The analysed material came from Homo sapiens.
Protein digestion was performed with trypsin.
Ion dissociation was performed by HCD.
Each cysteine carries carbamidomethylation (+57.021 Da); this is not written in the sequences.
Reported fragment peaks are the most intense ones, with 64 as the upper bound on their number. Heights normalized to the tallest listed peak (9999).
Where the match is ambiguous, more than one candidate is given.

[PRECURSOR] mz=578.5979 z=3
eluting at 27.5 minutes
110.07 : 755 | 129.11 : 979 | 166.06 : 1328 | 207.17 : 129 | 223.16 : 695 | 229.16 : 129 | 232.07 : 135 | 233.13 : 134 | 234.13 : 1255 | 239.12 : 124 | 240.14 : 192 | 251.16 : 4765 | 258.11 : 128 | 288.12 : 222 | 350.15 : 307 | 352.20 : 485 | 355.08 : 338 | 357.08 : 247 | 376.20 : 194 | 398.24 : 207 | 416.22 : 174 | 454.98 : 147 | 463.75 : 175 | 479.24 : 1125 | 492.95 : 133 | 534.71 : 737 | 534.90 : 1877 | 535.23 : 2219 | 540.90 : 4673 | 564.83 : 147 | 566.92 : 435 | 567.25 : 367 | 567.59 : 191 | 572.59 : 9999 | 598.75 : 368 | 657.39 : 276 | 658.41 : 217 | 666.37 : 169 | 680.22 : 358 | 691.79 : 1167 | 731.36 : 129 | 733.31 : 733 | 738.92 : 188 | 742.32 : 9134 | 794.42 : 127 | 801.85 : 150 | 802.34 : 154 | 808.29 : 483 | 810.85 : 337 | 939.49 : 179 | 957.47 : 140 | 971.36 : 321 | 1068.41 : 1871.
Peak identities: 971.36: y8; 1068.41: y9 +P; 534.71: y9++; 598.75: y10++ +K; 691.79: y12++ +GE; 742.32: y13++ +T; 810.85: y14++ +H; 540.90: y14+++; 352.20: b3 +IHT; 666.37: b6 +GEK; 733.31: y13-H2O++; 801.85: y14-H2O++; 802.34: y14-NH3++; 572.59: p-H2O+++; 110.07: imm H
Hits:
1. IHTGEKPFACNDCGK (confidence 60%)
2. another sequence or form (confidence 40%)